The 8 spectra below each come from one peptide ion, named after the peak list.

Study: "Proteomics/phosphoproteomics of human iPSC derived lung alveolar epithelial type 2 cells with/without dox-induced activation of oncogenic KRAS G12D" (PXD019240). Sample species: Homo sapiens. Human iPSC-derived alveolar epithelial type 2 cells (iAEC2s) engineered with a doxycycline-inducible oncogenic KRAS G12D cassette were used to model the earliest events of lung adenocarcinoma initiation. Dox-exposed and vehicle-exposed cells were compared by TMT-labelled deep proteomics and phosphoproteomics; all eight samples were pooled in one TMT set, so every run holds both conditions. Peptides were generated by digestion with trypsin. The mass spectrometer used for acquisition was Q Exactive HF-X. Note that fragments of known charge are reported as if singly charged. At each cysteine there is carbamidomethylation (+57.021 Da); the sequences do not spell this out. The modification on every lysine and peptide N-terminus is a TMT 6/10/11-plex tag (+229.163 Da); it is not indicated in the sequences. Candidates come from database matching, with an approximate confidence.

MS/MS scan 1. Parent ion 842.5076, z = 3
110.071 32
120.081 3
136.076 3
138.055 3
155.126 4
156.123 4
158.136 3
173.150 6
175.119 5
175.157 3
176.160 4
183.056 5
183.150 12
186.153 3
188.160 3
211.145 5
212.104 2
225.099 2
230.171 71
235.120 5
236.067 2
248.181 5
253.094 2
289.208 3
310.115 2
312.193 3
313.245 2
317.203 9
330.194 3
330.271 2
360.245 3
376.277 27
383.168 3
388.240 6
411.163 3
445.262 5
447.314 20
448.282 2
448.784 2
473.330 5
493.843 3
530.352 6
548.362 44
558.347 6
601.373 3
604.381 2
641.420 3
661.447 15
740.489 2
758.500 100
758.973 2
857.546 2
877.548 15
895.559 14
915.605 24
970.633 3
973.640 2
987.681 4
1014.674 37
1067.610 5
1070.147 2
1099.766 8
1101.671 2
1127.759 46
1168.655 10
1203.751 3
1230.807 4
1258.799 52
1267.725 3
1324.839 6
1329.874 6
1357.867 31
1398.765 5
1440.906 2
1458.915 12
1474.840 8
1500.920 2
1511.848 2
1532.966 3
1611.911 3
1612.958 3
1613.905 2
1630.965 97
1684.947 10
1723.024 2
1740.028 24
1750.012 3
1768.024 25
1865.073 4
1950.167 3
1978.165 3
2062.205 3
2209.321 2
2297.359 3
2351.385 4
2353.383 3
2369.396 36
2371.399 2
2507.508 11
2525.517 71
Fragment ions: 110.071 [imm. H]; 183.150 [int PI-CO]; 211.145 [int PI]; 225.099 [int DH-CO]; 230.171 [tag ion]; 235.120 [int HP]; 253.094 [int DH]; 289.208 [a1]; 310.115 [int GDH]; 312.193 [int PIT]; 317.203 [b1]; 360.245 [a2]; 376.277 [y1]; 388.240 [b2]; 411.163 [int TGDH]; 445.262 [b3]; 447.314 [y2]; 448.282 [y6++]; 448.784 [y6++ isotope]; 530.352 [y3-H2O]; 548.362 [y3]; 558.347 [b4]; 661.447 [y4]; 740.489 [y5-H2O]; 758.500 [y5]; 877.548 [y6-H2O]; 895.559 [y6]; 915.605 [b5]; 1014.674 [b6]; 1067.610 [y8]; 1099.766 [a7]; 1127.759 [b7]; 1168.655 [y9]; 1230.807 [a8]; 1258.799 [b8]; 1267.725 [y10]; 1329.874 [a9]; 1357.867 [b9]; 1398.765 [y11]; 1440.906 [b10-H2O]; 1458.915 [b10]; 1511.848 [y12]; 1612.958 [b12-H2O]; 1630.965 [b12]; 1740.028 [a13]; 1750.012 [b13-H2O]; 1768.024 [b13]; 1865.073 [b14]; 1950.167 [y14-H2O]; 1978.165 [b15]; 2209.321 [y17]; 2525.517 [p]
Candidate: SAGIKVIMVTGDHPITAK
Est. probability: 0.99
Calculated mass: 2524.5020 Da
Precursor mass error: -0.4 ppm
Bonds covered: 16 of 17
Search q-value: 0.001

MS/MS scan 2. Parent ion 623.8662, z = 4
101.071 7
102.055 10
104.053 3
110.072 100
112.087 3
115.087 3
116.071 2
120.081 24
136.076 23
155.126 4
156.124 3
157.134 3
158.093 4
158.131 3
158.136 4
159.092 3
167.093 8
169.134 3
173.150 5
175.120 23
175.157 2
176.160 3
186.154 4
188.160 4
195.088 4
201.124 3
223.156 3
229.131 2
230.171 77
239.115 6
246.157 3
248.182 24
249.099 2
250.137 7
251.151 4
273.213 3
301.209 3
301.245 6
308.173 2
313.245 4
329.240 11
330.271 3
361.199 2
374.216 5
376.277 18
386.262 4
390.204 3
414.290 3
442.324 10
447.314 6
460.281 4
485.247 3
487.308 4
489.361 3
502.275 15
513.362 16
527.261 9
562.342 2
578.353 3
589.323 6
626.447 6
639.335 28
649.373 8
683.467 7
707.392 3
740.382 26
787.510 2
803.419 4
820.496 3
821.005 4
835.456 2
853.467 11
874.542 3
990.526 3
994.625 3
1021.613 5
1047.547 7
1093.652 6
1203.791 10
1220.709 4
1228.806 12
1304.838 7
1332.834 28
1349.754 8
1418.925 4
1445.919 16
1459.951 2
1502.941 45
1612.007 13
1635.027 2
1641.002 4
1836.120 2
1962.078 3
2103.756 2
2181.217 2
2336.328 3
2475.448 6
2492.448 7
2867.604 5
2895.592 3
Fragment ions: 101.071 [imm. Q]; 102.055 [imm. E]; 110.072 [imm. H]; 112.087 [imm. R-NH3]; 136.076 [imm. Y]; 158.093 [y1-NH3]; 167.093 [int GH-CO]; 175.120 [y1]; 195.088 [int GH]; 223.156 [int HL-CO]; 229.131 [y2-NH3]; 230.171 [tag ion]; 239.115 [int TH]; 246.157 [y2]; 251.151 [int HL]; 301.245 [a1]; 308.173 [int LGH]; 329.240 [b1]; 374.216 [y3]; 442.324 [b2]; 485.247 [y4-NH3]; 487.308 [int KE]; 502.275 [y4]; 513.362 [b3]; 578.353 [int GYK]; 626.447 [b4]; 639.335 [y5]; 683.467 [b5]; 707.392 [int GYKE]; 740.382 [y6]; 820.496 [b11++]; 835.456 [y7-H2O]; 853.467 [y7]; 990.526 [y8]; 1047.547 [y9]; 1203.791 [b7]; 1304.838 [a8]; 1332.834 [b8]; 1445.919 [b9]; 1502.941 [b10]; 1836.120 [b13-H2O]; 1962.078 [y15-H2O]; 2492.448 [p]
Candidate: VLALGYKELGHLTHQQAR
Est. probability: 0.99
Calculated mass: 2491.4429 Da
Precursor mass error: -2.9 ppm
Bonds covered: 16 of 17
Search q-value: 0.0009

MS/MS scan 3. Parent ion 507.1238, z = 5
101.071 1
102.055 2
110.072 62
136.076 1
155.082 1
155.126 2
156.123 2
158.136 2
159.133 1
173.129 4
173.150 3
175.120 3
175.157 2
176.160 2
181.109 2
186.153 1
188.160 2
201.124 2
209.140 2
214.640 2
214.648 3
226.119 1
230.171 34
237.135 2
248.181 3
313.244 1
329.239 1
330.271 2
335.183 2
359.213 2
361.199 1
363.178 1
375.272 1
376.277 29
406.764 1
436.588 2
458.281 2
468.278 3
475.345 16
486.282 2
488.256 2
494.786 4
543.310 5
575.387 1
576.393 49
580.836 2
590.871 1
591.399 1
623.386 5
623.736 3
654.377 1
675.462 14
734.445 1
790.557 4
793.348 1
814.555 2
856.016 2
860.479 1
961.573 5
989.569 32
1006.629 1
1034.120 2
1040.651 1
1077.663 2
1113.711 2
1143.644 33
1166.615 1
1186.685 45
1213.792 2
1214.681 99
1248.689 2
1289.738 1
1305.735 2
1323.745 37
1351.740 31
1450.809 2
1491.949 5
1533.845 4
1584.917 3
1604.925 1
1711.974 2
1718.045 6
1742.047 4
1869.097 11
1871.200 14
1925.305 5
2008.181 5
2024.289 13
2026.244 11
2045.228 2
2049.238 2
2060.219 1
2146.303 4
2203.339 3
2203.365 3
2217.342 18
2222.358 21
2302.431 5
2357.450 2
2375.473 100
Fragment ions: 102.055 [imm. E]; 230.171 [tag ion]; 329.239 [b1]; 376.277 [y1]; 790.557 [y3]; 814.555 [b4]; 1006.629 [y5]; 1040.651 [b6]; 1077.663 [y6]; 1491.949 [y8]; 1718.045 [y10]; 1742.047 [b11]; 2203.365 [y13]
Candidate: VAGKPEGKATDKGK
Est. probability: 0.90
Calculated mass: 2530.5821 Da
Precursor mass error: +0.2 ppm
Bonds covered: 7 of 13
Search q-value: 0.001

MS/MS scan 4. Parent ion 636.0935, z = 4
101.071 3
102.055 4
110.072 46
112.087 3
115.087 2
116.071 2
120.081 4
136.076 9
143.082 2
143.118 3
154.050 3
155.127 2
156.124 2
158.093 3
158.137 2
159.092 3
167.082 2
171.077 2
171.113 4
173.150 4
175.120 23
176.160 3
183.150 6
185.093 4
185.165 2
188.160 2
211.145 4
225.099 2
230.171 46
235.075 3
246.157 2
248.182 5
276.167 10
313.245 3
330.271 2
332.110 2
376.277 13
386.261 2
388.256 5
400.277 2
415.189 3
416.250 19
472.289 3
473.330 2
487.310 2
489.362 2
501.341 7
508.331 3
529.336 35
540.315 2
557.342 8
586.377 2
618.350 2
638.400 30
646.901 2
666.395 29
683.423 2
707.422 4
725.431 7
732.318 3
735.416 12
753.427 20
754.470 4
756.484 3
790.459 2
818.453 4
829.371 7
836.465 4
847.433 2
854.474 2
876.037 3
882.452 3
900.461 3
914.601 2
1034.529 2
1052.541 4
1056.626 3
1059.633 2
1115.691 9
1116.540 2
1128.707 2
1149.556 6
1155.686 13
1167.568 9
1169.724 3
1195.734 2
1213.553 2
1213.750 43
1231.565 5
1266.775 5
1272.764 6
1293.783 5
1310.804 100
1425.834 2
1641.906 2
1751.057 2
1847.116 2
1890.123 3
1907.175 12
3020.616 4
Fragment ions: 110.072 [imm. H]; 112.087 [imm. R-NH3]; 158.093 [y1-NH3]; 159.092 [imm. W]; 175.120 [y1]; 183.150 [int PL-CO]; 211.145 [int PL]; 225.099 [int HS]; 230.171 [tag ion]; 235.075 [int SM[Oxidation]]; 246.157 [y2]; 332.110 [int TDD]; 388.256 [a1]; 416.250 [b1]; 501.341 [a2]; 508.331 [y7++]; 529.336 [b2]; 540.315 [y5-NH3]; 557.342 [y5]; 638.400 [a3]; 646.901 [y10-H2O++]; 666.395 [b3]; 725.431 [a4]; 735.416 [b4-H2O]; 753.427 [b4]; 754.470 [int PPTTK]; 836.465 [b5-CH4SO]; 882.452 [b5-H2O]; 900.461 [b5]; 914.601 [y6]; 1052.541 [b7-CH4SO]; 1116.540 [b7]; 1167.568 [b8-CH4SO]; 1195.734 [y9-H2O]; 1213.553 [b8-H2O]; 1213.750 [y9]; 1231.565 [b8]; 1293.783 [y10-NH3]; 1310.804 [y10]; 1425.834 [y11]; 1641.906 [y13]
Candidate: WLHSM[Oxidation]TDDPPTTKPLTAR
Est. probability: 0.99
Calculated mass: 2540.3463 Da
Precursor mass error: -0.5 ppm
Bonds covered: 13 of 17
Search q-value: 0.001

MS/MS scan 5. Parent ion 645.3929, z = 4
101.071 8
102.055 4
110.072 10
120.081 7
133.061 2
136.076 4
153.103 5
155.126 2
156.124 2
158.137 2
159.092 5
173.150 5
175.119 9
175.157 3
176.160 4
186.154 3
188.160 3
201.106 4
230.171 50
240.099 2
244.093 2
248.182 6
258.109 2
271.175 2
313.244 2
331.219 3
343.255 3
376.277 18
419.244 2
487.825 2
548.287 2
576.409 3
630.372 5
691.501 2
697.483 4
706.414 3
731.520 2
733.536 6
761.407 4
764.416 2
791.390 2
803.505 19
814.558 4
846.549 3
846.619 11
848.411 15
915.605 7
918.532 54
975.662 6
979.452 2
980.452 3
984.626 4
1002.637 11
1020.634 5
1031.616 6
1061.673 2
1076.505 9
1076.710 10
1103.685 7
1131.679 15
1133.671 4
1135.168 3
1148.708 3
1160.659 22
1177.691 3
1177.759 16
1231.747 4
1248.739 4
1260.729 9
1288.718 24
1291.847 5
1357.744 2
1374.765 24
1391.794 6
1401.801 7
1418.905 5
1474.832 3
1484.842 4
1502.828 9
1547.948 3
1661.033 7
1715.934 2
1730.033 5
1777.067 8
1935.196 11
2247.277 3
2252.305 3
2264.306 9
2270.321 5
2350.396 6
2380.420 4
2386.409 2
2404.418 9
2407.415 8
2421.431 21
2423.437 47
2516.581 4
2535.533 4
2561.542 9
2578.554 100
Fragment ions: 101.071 [imm. Q]; 102.055 [imm. E]; 230.171 [tag ion]; 331.219 [b1]; 376.277 [y1]; 733.536 [y2]; 803.505 [b3]; 846.619 [y3]; 918.532 [b4]; 975.662 [y4]; 1031.616 [b5]; 1076.710 [y5]; 1160.659 [b6]; 1177.759 [y6]; 1260.729 [a7]; 1288.718 [b7]; 1401.801 [b8]; 1418.905 [y8]; 1484.842 [b9-H2O]; 1547.948 [y9]; 1661.033 [y10]; 2578.554 [p]
Candidate: TKDDLEQLTTEIKK
Est. probability: 0.99
Calculated mass: 2577.5401 Da
Precursor mass error: +0.9 ppm
Bonds covered: 12 of 13
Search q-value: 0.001

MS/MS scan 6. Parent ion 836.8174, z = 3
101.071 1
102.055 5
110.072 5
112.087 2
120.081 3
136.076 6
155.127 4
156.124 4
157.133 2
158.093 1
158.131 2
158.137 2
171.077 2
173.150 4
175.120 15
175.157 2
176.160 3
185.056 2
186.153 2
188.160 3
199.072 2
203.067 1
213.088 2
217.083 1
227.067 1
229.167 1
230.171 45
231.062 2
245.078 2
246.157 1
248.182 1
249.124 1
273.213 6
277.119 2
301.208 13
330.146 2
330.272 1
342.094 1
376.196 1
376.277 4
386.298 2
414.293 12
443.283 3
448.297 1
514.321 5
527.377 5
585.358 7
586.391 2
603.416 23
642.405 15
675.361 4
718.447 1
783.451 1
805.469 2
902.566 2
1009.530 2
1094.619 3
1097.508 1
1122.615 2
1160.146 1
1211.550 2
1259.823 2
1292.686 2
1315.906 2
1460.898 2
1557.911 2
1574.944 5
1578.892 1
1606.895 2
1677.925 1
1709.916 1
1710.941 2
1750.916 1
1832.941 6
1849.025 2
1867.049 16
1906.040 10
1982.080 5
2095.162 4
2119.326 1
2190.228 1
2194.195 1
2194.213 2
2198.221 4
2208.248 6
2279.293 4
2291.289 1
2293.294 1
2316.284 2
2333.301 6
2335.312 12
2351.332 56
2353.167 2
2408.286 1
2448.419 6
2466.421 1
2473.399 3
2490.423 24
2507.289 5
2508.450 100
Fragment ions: 102.055 [imm. E]; 112.087 [imm. R-NH3]; 136.076 [imm. Y]; 158.093 [y1-NH3]; 175.120 [y1]; 230.171 [tag ion]; 246.157 [y2]; 273.213 [a1]; 301.208 [b1]; 386.298 [a2]; 414.293 [b2]; 527.377 [b3]; 586.391 [y3-NH3]; 603.416 [y3]; 642.405 [b4]; 718.447 [y4]; 805.469 [b5]; 902.566 [y6]; 1259.823 [y7]; 1460.898 [y9]; 1557.911 [y10-NH3]; 1574.944 [y10]; 1578.892 [a10]; 1606.895 [b10]; 1677.925 [b11]; 1849.025 [y12-H2O]; 1867.049 [y12]; 1906.040 [b13]; 1982.080 [y13]; 2095.162 [y14]; 2190.228 [y15-H2O]; 2208.248 [y15]; 2508.450 [p]
Candidate: ALIDYENSNKALDKAR
Est. probability: 0.99
Calculated mass: 2507.4316 Da
Precursor mass error: -0.5 ppm
Bonds covered: 14 of 15
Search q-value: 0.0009

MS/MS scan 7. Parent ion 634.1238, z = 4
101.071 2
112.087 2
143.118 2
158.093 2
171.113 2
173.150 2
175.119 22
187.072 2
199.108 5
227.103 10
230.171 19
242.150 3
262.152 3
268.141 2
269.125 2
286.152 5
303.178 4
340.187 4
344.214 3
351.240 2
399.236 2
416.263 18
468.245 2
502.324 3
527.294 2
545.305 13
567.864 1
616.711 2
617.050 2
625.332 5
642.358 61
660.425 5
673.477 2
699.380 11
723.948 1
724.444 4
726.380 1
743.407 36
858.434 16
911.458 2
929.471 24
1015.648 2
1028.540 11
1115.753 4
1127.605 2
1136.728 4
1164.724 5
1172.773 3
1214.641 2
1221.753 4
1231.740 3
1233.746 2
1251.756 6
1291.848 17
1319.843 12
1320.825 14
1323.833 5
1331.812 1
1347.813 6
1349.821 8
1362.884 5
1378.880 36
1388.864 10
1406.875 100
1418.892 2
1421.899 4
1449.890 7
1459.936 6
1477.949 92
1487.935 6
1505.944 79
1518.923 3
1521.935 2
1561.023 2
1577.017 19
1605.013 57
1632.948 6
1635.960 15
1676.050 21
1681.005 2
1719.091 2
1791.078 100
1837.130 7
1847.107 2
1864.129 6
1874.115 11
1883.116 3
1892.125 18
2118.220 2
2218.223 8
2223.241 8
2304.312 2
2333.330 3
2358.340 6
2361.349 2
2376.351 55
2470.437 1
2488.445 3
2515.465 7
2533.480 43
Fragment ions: 101.071 [imm. Q]; 112.087 [imm. R-NH3]; 143.118 [int VA-CO]; 158.093 [y1-NH3]; 171.113 [int VA]; 175.119 [y1]; 187.072 [int AD]; 199.108 [int TP]; 227.103 [int PE]; 230.171 [tag ion]; 242.150 [int LQ]; 286.152 [y2-NH3]; 303.178 [y2]; 340.187 [int PEL]; 344.214 [b1]; 351.240 [b2++]; 399.236 [y3-NH3]; 416.263 [y3]; 468.245 [int PELQ]; 527.294 [y4-H2O]; 545.305 [y4]; 625.332 [y5-NH3]; 642.358 [y5]; 660.425 [b6++]; 673.477 [a2]; 726.380 [y6-NH3]; 743.407 [y6]; 858.434 [y7]; 911.458 [y8-H2O]; 929.471 [y8]; 1028.540 [y9]; 1115.753 [b4]; 1127.605 [y10]; 1172.773 [b5]; 1214.641 [y11]; 1291.848 [a6]; 1319.843 [b6]; 1378.880 [a7]; 1388.864 [b7-H2O]; 1406.875 [b7]; 1477.949 [a8]; 1487.935 [b8-H2O]; 1505.944 [b8]; 1577.017 [a9]; 1605.013 [b9]; 1676.050 [b10]; 1791.078 [b11]; 1864.129 [a12]; 1874.115 [b12-H2O]; 1892.125 [b12]; 2118.220 [b14]; 2533.480 [p]
Candidate: NKGKGFSVVADTPELQR
Est. probability: 0.99
Calculated mass: 2532.4633 Da
Precursor mass error: +1.1 ppm
Bonds covered: 15 of 16
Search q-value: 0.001

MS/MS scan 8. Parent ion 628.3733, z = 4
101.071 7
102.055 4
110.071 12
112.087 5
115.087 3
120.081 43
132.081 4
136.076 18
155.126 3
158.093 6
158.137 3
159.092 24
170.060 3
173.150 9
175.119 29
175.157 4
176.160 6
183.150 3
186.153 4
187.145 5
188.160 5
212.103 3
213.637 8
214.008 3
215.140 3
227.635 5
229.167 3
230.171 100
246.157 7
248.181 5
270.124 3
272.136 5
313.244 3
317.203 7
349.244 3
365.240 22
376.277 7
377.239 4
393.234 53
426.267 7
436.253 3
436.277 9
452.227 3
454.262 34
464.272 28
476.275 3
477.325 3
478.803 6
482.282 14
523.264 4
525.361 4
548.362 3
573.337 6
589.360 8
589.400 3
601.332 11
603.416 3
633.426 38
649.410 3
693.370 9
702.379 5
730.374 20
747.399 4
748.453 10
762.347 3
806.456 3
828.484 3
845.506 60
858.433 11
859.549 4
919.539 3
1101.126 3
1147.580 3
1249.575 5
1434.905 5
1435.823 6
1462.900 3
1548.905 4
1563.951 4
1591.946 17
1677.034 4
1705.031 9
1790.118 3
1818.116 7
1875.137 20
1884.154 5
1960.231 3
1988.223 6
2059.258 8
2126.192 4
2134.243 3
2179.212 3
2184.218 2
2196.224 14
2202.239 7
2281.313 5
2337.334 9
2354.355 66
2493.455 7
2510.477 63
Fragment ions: 101.071 [imm. Q]; 102.055 [imm. E]; 112.087 [imm. R-NH3]; 120.081 [imm. F]; 136.076 [imm. Y]; 158.093 [y1-NH3]; 175.119 [y1]; 230.171 [tag ion]; 272.136 [y2-NH3]; 349.244 [a1]; 377.239 [b1]; 452.227 [y3]; 523.264 [y4]; 601.332 [b4-H2O]; 693.370 [y6]; 806.456 [y7]; 919.539 [y8]; 1434.905 [a7]; 1462.900 [b7]; 1563.951 [a8]; 1591.946 [b8]; 1677.034 [a9]; 1705.031 [b9]; 1790.118 [a10]; 1818.116 [b10]; 1875.137 [b11]; 1960.231 [a12]; 1988.223 [b12]; 2059.258 [b13]; 2134.243 [y15]; 2510.477 [p]
Candidate: FQGGKKEELIGIAYNR
Est. probability: 0.99
Calculated mass: 2509.4625 Da
Precursor mass error: +0.6 ppm
Bonds covered: 9 of 15
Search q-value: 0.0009